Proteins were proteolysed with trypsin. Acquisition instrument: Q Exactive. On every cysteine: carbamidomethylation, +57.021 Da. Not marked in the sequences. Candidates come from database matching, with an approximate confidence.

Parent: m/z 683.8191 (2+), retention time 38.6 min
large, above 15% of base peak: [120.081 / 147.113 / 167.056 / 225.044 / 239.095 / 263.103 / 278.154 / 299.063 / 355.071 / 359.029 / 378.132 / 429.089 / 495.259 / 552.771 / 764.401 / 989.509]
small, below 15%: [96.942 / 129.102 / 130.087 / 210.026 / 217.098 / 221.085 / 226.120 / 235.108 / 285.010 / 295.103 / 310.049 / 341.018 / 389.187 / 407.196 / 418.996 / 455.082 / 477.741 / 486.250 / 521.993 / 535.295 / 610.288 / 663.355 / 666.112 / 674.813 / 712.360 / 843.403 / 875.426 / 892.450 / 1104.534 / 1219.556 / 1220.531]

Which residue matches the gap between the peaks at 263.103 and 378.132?
Between the peaks lies a gap of 115.029, matching aspartate (D), for which the residue mass is 115.027.

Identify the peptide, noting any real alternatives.
FDDPQTQKEMK (confidence 99%)

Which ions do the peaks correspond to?
ion	m/z
immonium F	120.081
y1-H2O	129.102
y1-NH3	130.087
y1	147.113
int PQ	226.120
a2	235.108
b2	263.103
y2	278.154
b3	378.132
y3-H2O	389.187
y3	407.196
y8-H2O++	486.250
y8++	495.259
y4	535.295
y9++	552.771
y10++	610.288
y5	663.355
parent-H2O++	674.813
int PQTQKE	712.360
y6	764.401
y7-NH3	875.426
y7	892.450
y8	989.509
y9	1104.534
y10	1219.556
b10	1220.531

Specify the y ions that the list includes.
y1, y2, y3, y4, y5, y6, y7, y8, y9 and y10.

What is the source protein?
Heat shock 70 kDa protein 9, mitochondrial (HSP70-9, Q8GUM2), residues 127 to 137; it is shared, with other genes numbering 5.